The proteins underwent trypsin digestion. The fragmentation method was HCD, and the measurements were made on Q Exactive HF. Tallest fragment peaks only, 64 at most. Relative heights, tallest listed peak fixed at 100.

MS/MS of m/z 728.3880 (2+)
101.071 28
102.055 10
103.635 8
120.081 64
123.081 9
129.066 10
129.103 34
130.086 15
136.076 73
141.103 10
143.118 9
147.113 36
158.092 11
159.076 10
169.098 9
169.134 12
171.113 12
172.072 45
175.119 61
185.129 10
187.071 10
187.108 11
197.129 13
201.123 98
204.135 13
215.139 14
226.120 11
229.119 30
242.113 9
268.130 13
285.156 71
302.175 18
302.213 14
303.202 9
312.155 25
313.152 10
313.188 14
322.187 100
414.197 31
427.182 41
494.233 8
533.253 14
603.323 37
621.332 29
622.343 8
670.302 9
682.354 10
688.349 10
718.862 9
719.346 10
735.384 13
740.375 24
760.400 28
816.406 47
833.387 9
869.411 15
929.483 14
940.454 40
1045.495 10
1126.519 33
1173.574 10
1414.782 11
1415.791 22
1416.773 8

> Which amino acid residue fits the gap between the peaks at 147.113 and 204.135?
The gap comes to 57.022. The residue that fits is glycine (G), residue mass 57.021.

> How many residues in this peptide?
14 amino acid residues.

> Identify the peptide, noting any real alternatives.
NGLEILSPVDDVGK
Assignment confidence: 99%
Not ruled out: none found

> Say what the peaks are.
E immonium = 102.055; y1-H2O = 129.103; y1-NH3 = 130.086; y1 = 147.113; b2 = 172.072; y2-NH3 = 187.108; y2 = 204.135; b3-NH3 = 268.130; b3 = 285.156; y3 = 303.202; internal PVD = 312.155; b4 = 414.197; internal PVDD = 427.182; y5 = 533.253; y8 = 816.406; y9 = 929.483
Probably co-isolated: DLTGEAEFVGDFR, 2+, precursor 728.34. Ions: y1 = 175.119; b2 = 229.119; y2 = 322.187; y4 = 494.233; y6 = 740.375; y7 = 869.411; y8 = 940.454; y10 = 1126.519